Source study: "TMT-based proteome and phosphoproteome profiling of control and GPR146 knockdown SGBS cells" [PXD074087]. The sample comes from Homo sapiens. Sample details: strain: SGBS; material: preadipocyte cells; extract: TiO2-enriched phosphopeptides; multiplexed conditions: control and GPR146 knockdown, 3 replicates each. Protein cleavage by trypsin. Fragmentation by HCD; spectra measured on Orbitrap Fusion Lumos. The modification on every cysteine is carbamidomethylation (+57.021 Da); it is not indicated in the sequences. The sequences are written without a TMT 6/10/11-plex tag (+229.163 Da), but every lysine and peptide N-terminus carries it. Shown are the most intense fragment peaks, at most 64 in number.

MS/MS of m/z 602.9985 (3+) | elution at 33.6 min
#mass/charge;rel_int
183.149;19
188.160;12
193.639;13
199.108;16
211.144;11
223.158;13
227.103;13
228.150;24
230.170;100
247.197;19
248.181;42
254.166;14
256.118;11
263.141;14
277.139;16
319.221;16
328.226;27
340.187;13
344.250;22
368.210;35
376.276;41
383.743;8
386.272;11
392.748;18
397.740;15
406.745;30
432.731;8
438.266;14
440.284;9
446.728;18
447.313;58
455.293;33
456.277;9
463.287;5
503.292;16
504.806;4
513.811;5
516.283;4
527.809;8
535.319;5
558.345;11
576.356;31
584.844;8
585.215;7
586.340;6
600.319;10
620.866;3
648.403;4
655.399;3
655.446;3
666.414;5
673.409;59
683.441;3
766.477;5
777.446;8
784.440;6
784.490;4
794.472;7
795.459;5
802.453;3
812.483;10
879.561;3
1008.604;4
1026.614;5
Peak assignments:
* 193.64 = b1^2
* 228.15 = b2-H3PO4^2
* 230.17 = whole tag
* 277.14 = b2^2
* 340.19 = PLE internal
* 376.28 = y1
* 386.27 = b1
* 397.74 = b5-H3PO4^2
* 446.73 = b5^2
* 447.31 = y2
* 455.29 = b2-H3PO4
* 558.35 = y3-H2O
* 576.36 = y3
* 655.40 = y4-H2O
* 673.41 = y4
* 784.44 = y5-H2O
* 794.47 = b5-H3PO4
* 802.45 = y5
Sequence: RS(+79.97)PLELEPEAK (0.99)
Formula: C71[13C]8H134N17[15N]2O26P | Monoisotopic mass: 1805.9694 Da | Intensity explained: 47% | Backbone bonds with an ion: 8 of 10 | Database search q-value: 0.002 | Taxon: Homo sapiens | Measured neutral mass: 1805.974 Da | Stretches of unproven order: P3-E5